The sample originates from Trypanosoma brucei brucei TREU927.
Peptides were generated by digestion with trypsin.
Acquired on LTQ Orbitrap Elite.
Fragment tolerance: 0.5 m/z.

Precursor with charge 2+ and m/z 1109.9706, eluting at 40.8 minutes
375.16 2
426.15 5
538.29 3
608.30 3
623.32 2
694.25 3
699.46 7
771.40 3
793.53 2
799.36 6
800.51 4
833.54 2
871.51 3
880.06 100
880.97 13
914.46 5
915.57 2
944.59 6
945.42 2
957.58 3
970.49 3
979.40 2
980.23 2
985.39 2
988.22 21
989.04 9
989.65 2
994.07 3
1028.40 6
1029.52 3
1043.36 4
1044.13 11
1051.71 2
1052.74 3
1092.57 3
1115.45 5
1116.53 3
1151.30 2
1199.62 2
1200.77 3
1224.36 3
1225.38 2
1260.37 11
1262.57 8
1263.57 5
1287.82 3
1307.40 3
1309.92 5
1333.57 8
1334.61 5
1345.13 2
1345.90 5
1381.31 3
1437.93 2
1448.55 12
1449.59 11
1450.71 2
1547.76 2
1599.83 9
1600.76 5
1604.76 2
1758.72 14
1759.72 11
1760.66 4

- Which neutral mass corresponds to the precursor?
  Take the m/z, subtract 1.00728, multiply what remains by 2, and you get 2217.927 Da.

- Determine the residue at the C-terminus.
  Arginine [R].

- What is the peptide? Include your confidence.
  TMVEPGGVDAFSNDC[Carbamidomethyl]TYAER (99%)

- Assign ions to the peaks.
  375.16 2 y3
426.15 5 unknown
538.29 3 y4
608.30 3 unknown
623.32 2 unknown
694.25 3 unknown
699.46 7 unknown
771.40 3 b8
793.53 2 unknown
799.36 6 y6
800.51 4 y6 M+1
833.54 2 unknown
871.51 3 unknown
880.06 100 y16^2
880.97 13 unknown
914.46 5 y7
915.57 2 y7 M+1
944.59 6 y17^2
945.42 2 unknown
957.58 3 b10
970.49 3 unknown
979.40 2 unknown
980.23 2 unknown
985.39 2 unknown
988.22 21 unknown
989.04 9 unknown
989.65 2 unknown
994.07 3 y18^2
1028.40 6 y8
1029.52 3 y8 M+1
1043.36 4 unknown
1044.13 11 unknown
1051.71 2 unknown
1052.74 3 unknown
1092.57 3 unknown
1115.45 5 y9
1116.53 3 y9 M+1
1151.30 2 unknown
1199.62 2 unknown
1200.77 3 unknown
1224.36 3 unknown
1225.38 2 unknown
1260.37 11 unknown
1262.57 8 y10
1263.57 5 y10 M+1
1287.82 3 unknown
1307.40 3 unknown
1309.92 5 unknown
1333.57 8 y11
1334.61 5 y11 M+1
1345.13 2 unknown
1345.90 5 unknown
1381.31 3 unknown
1437.93 2 unknown
1448.55 12 y12
1449.59 11 y12 M+1
1450.71 2 unknown
1547.76 2 unknown
1599.83 9 unknown
1600.76 5 unknown
1604.76 2 y14
1758.72 14 y16
1759.72 11 y16 M+1
1760.66 4 unknown

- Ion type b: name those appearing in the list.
  b8 and b10.

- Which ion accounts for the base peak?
  The identity of the m/z 880.06 peak is y16^2: the last 16 residues (PGGVDAFSNDCTYAER), charge 2+.